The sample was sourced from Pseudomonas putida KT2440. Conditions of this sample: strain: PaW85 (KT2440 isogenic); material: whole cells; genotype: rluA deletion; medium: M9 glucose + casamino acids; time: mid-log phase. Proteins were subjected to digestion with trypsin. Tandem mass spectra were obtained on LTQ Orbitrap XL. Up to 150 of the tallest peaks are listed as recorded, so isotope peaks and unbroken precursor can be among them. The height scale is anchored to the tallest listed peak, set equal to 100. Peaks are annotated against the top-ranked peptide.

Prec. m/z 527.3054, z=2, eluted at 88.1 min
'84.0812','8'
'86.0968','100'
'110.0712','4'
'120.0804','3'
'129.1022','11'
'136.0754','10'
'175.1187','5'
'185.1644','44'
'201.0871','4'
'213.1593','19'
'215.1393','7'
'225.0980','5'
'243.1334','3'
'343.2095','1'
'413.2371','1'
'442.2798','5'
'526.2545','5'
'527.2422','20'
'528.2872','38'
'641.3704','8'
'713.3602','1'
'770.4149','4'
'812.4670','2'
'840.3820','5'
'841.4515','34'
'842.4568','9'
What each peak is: L/I immonium (86.0968), y1 (175.1187), a2 (185.1644), internal-AE (201.0871), b2 (213.1593), internal-EL-CO (215.1393), internal-EL (243.1334), b4 (413.2371), y6 (641.3704), y7 (770.4149), y8 (841.4515), y8 iso1 (842.4568)
Proposed sequence: LVAELPQGAR [90%]
Chemical formula: C46H80N14O14; Matched intensity: 67%; Bonds covered: 4 of 9; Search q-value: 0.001; Protein: Uricase/urate oxidase (puuD, Q88IA0); Protein positions: 490-499; Taxon: Pseudomonas putida; Measured neutral mass: 1052.596 Da; Residues whose order the peaks leave open: L1-V2, L5-A9